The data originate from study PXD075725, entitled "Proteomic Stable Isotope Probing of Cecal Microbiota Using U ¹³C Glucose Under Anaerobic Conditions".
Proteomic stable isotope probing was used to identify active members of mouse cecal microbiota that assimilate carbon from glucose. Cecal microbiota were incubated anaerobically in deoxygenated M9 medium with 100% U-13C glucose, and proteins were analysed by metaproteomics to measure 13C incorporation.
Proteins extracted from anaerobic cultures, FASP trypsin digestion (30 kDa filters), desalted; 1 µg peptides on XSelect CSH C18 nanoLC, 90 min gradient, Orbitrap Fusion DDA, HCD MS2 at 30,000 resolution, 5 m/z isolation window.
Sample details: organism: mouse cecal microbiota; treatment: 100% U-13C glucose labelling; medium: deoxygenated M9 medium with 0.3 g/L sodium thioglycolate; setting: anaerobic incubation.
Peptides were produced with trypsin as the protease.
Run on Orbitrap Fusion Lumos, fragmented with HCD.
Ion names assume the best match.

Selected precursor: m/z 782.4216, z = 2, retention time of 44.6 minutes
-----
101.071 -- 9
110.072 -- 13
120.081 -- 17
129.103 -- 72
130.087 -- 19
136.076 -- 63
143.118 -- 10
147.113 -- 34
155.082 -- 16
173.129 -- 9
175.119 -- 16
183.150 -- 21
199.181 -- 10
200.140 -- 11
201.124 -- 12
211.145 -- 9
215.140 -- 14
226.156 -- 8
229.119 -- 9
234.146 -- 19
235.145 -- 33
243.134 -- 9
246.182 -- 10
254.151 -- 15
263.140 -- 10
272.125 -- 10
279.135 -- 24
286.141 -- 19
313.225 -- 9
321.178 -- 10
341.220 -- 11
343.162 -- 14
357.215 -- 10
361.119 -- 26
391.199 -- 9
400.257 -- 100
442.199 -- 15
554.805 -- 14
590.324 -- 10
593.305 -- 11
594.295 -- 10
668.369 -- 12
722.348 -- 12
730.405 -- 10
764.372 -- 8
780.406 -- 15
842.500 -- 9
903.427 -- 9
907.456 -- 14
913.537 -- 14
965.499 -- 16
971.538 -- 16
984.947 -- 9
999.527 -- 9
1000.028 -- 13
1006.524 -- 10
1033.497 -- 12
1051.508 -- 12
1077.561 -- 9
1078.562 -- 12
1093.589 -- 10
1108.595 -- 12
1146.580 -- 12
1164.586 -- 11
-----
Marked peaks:
147.11: y1 +K
246.18: y2 +V
400.26: y4 +PG
842.50: y8
971.54: y9 +E
1108.60: y10 +H
554.81: y10^2+
590.32: y11^2+ +A
668.37: y13^2+ +GV
229.12: b2 +ID
286.14: b3 +G
593.31: b6 +VAH
722.35: b7 +E
1051.51: b10 +LDT
1164.59: b11 +I
129.10: y1-18
130.09: y1-17
1033.50: b10-18
1146.58: b11-18
201.12: a2
254.15: internal PGV
272.13: internal DGV
343.16: internal DGVA
110.07: H immonium
Best candidate: IDGVAHELDTIPGVK
How sure: 99%
PTMs: none
Calculated monoisotopic mass: 1562.8304 Da
Precursor error: -1.1 ppm
Intensity explained: 45%
Backbone bonds with an ion: 10 of 14
Observed mass: 1562.829 Da
Residues whose order the peaks leave open: I1-D2, L8-T10, P12-G13